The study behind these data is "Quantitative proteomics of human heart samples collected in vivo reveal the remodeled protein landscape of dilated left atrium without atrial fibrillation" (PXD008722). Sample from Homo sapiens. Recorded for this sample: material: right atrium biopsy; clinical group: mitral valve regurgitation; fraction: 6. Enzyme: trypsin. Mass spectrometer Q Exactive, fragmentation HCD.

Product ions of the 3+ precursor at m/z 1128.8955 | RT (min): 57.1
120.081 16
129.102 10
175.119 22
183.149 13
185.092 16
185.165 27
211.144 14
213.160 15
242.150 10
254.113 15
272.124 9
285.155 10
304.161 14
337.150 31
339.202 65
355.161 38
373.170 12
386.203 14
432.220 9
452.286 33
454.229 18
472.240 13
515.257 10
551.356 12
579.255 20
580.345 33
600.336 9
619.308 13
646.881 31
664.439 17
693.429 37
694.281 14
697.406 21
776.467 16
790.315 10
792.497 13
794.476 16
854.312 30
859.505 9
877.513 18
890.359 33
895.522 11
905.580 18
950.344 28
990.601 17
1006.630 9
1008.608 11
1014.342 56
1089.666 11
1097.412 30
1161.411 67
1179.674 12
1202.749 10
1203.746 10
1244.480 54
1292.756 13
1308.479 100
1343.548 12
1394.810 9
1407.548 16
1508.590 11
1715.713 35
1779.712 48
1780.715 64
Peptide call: LVPLQIQLTTLGNLTPSSTVFFC(+57.02)C(+57.02)DM(+15.99)QER (99%)
Chemical formula: C147H238N38O47S3 | Theoretical neutral mass: 3383.6564 Da | Mass error: +2.5 ppm | Share of listed intensity explained: 80% | Bonds covered: 18 of 28 | Source protein: Isochorismatase domain-containing protein 1 (ISOC1, Q96CN7) | Protein positions: 97-125 | Precursor neutral mass: 3383.665 Da
Peak assignments: 1308.479 [y(9)]; 1161.411 [y(8)]; 339.202 [internal PLQ]; 1780.715 [y(14) isotope]; 1014.342 [y(7)]; 1244.480 [y(9)-CH4SO]; 1779.712 [y(14)]; 693.429 [internal PLQIQL]; 1715.713 [y(14)-CH4SO]; 580.345 [internal PLQIQ]; 890.359 [y(14) 2+]; 452.286 [internal PLQI]; 854.312 [y(6)]; 1097.412 [y(8)-CH4SO]; 950.344 [y(7)-CH4SO]; 185.165 [a(2)]; 175.119 [y(1)]; 579.255 [y(4)]; 905.580 [b(8)]; 664.439 [b(6)]; 120.081 [imm. F]; 1407.548 [y(10)]; 185.092 [internal PS]; 213.160 [b(2)]; 254.113 [internal PSS-H2O]; 211.144 [internal PL]; 386.203 [internal TLGN]; 304.161 [y(2)]; 694.281 [y(5)]; 183.149 [internal PL-CO]; 792.497 [b(7)]; 472.240 [internal PSSTV]; 619.308 [internal PSSTVF]; 551.356 [b(5)]; 373.170 [internal TPSS]; 1343.548 [y(10)-CH4SO]; 1089.666 [b(10)-H2O]; 1508.590 [y(11)]; 242.150 [internal LQ]; 1203.746 [b(11)-H2O isotope]; 1202.749 [b(11)-H2O]; 515.257 [y(4)-CH4SO]; 285.155 [internal LGN]; 790.315 [y(6)-CH4SO]; 432.220 [y(3)]; 1006.630 [b(9)]; 272.124 [internal PSS]